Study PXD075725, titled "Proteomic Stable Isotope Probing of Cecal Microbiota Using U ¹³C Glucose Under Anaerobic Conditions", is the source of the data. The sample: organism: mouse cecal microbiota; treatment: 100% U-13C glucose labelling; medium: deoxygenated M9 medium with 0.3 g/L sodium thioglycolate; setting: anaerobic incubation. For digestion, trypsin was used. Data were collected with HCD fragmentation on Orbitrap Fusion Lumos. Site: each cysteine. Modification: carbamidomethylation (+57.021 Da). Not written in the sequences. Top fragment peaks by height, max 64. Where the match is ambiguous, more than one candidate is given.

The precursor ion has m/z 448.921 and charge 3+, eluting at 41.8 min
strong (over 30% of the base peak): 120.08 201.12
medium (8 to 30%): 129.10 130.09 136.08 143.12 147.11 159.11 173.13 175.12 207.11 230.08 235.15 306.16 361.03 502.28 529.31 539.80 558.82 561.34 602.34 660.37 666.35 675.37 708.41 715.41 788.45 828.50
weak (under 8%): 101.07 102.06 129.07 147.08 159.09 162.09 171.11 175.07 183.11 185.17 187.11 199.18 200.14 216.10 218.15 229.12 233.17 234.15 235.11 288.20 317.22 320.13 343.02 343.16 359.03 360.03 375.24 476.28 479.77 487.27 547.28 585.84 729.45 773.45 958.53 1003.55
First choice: SSLVNAILKEDR
Assignment confidence: 90%
Could also be: none found
Elemental formula: C57H101N17O20
Calculated mass: 1343.7409 Da
Intensity explained: 10%
Bond coverage: 7 of 11
Observed mass: 1343.741 Da
Matched peaks:
* 175.12 = y1+ +R
* 547.28 = y4+ +KED
* 660.37 = y5+ +L
* 773.45 = y6+ +I
* 958.53 = y8+ +NA
* 479.77 = y8++
* 529.31 = y9++ +V
* 175.07 = b2+ +SS
* 147.08 = a2+
* 102.06 = Imm-E